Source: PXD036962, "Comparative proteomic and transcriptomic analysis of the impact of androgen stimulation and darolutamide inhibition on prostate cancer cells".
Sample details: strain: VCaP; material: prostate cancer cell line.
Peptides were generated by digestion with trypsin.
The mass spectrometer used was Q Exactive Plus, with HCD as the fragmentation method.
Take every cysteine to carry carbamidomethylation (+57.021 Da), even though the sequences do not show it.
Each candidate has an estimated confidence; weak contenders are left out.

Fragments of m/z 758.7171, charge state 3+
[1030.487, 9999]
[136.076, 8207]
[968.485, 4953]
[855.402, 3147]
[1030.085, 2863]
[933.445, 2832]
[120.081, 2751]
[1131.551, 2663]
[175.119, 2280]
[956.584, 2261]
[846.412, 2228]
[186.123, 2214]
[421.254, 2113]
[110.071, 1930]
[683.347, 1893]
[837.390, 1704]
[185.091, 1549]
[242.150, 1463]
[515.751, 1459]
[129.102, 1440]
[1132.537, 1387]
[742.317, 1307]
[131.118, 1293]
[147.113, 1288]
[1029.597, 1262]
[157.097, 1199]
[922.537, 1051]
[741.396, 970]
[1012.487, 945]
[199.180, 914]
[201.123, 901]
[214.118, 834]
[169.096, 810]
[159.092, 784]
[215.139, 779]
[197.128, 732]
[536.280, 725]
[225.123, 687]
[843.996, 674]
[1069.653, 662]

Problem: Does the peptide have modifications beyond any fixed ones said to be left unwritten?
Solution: Nope.

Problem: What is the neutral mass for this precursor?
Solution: By the relation M = (m/z − 1.00728) × 3, M is 2273.129 Da.

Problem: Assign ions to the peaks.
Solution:
y1: 175.12
y3: 421.25
y4: 536.28
y5: 683.35
y6: 846.41
y7: 933.45
y8: 1030.49
y8^2: 515.75
b7: 742.32
b8: 855.40
b9: 968.49
b10: 1131.55
y8-H2O: 1012.49
b8-H2O: 837.39
internal PS-CO: 157.10
internal PS: 185.09
internal TL-H2O: 197.13
internal TL: 215.14
immonium H: 110.07
immonium F: 120.08
immonium Y: 136.08

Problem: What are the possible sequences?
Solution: DAVMSHTLIYIPSYFDFVR, near certain